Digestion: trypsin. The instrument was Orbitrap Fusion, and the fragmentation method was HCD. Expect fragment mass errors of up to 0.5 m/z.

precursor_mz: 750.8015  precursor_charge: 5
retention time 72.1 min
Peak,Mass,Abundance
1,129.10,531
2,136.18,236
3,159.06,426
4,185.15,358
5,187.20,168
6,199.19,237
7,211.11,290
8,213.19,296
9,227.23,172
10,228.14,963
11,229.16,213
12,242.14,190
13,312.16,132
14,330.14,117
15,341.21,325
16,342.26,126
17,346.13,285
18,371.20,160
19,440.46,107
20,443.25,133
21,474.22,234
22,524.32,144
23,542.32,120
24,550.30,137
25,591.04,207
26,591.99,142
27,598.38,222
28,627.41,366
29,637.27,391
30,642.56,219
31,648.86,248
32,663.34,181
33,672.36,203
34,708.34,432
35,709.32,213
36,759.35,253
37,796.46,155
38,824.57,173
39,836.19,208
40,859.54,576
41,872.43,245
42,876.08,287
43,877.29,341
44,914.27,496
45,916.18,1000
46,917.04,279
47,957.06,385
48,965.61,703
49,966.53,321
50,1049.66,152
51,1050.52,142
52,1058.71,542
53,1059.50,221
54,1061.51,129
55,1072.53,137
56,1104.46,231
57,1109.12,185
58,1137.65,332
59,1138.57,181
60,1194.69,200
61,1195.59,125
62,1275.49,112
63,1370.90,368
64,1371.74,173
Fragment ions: y17(2+) = 916.18 | b2 = 228.14 | y18(2+) = 965.61 | y16(2+) = 859.54 | y19(2+) = 1058.71 | y26(3+) = 914.27 | y7 = 708.34 | W immonium = 159.06 | y6 = 637.27 | y26(2+) = 1370.90 | y11 or y21(2+) = 1137.65 | b3 = 341.21 | b2-NH3 = 211.11 | y4 = 346.13 | Y immonium = 136.18 | y5 = 474.22 | y31(3+) = 1104.46 | y7+i = 709.32 | y22(2+) = 1194.69 | y20(2+) = 1109.12 | y19-H2O(2+) = 1049.66 | y30(3+) = 1061.51
Proposed peptide: VQLVETVIKPALANGTWVIGDRHDLSTQAYQGGGR [confident]
Mods: none
Formula: C165H265N49O51
Monoisotopic mass: 3748.9649 Da
Error: +1.7 ppm
Intensity explained: 50%
Cleavages seen: 15 of 34